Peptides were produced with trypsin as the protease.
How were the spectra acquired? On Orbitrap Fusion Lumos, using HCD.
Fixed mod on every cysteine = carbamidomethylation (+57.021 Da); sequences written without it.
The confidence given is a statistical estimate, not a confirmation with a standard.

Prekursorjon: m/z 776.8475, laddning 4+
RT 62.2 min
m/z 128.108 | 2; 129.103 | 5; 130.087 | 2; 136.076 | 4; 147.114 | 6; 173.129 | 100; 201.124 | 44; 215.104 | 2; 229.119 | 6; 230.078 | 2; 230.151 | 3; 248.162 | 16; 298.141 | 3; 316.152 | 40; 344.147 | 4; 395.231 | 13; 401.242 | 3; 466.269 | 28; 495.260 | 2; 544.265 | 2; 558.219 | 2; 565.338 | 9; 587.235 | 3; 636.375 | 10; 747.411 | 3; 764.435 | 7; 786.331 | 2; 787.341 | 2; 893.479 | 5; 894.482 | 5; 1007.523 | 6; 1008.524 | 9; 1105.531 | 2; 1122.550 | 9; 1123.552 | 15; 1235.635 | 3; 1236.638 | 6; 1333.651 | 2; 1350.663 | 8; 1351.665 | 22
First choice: GTNDYYNDPNGNHLTESQM[Oxidation]TDLINYAK - uncertain
Peak assignments:
y1	147.11
y4	495.26
y1-H2O	129.10
y1-NH3	130.09
y2-NH3	201.12
Imm-Y	136.08
Another precursor seems to contribute: TVDLDNEQAVAFTK (2+, m/z 775.89): y2 248.16, b3 316.15, y3 395.23, y4 466.27, b5 544.27, y5 565.34, y6 636.38, y7 764.44, b7 787.34, y8 893.48, y10 1122.55